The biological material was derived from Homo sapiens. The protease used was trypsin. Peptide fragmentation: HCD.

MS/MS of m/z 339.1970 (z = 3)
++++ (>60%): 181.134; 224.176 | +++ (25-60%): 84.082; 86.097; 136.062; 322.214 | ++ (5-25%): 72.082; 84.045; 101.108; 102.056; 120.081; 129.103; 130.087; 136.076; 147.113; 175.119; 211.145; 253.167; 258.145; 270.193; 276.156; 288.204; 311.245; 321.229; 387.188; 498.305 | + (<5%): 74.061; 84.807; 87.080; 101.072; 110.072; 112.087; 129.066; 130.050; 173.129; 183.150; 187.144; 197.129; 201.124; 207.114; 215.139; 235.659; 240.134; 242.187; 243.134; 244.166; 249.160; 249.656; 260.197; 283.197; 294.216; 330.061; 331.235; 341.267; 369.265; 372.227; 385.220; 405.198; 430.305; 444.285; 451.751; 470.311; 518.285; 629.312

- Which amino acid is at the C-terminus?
  Lysine [K].

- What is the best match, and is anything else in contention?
  LRVELEEK
Confidence: confident
Close rivals: -

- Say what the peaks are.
  147.113  y(1)
74.061  y(1)²⁺
276.156  y(2)
405.198  y(3)
518.285  y(4)
451.751  y(7)²⁺
270.193  b(2)
369.265  b(3)
498.305  b(4)
249.656  b(4)²⁺
129.103  y(1)-H2O
130.087  y(1)-NH3
258.145  y(2)-H2O
387.188  y(3)-H2O
629.312  y(5)-H2O
253.167  b(2)-NH3
341.267  a(3)
470.311  a(4)
385.220  RVE internal
72.082  immonium V
84.045  immonium E-H2O
84.082  immonium K-NH3
86.097  immonium L/I
101.108  immonium K
102.056  immonium E
112.087  immonium R-NH3

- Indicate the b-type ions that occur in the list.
  b2, b3 and b4.